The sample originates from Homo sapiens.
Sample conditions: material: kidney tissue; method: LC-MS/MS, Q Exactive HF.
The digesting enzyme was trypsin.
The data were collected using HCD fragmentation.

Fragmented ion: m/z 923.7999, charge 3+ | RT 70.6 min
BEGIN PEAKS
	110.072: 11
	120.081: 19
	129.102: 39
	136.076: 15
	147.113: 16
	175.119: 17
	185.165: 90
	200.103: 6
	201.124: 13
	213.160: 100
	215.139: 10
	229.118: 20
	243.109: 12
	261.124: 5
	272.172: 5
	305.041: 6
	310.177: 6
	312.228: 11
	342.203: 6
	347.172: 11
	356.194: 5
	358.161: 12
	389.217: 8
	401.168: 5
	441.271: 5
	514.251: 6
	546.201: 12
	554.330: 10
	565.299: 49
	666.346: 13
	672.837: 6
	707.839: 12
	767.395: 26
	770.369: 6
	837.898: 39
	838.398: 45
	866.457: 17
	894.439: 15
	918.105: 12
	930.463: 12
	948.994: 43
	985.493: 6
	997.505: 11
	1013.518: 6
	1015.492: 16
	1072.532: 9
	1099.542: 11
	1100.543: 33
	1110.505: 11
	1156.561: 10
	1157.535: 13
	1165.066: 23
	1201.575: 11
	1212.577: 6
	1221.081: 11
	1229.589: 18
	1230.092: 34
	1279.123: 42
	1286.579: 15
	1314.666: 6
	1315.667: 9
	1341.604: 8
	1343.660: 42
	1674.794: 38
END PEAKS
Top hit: LVVEEGLNQLPYKEC[Carbamidomethyl]MVTTPTGYK
Confidence: 0.99
Elemental formula: C123H197N29O39S2
Intensity explained: 72%
Source protein: Uracil phosphoribosyltransferase homolog (UPRT, Q96BW1)
Protein positions: 146-169
Species: Homo sapiens
Measured neutral mass: 2768.378 Da
Order not shown by the fragments: L1-V2, G6-L7, N8-Q9, P11-Y12, P20-G22
Peak assignments: 129.102 is y1-H2O, 136.076 is Imm-Y, 147.113 is y1, 185.165 is a2, 201.124 is internal-VT, 213.160 is b2, 229.118 is internal-VE, 243.109 is internal-NQ, 261.124 is internal-PY, 310.177 is y2, 312.228 is b3, 356.194 is internal-LNQ, 358.161 is internal-VEE, 389.217 is internal-PYK, 441.271 is b4, 565.299 is y5, 666.346 is y6, 707.839 is y12 2+, 767.395 is y7, 837.898 is y14 2+, 838.398 is y14 2+ isotope, 866.457 is y8, 894.439 is y15 2+, 997.505 is y9, 1015.492 is y17 2+, 1100.543 is y19 2+, 1156.561 is y20-NH3 2+, 1157.535 is y10, 1165.066 is y20 2+, 1221.081 is y21-NH3 2+, 1229.589 is y21 2+, 1230.092 is y21 2+ isotope, 1279.123 is y22 2+, 1286.579 is y11, 1674.794 is y14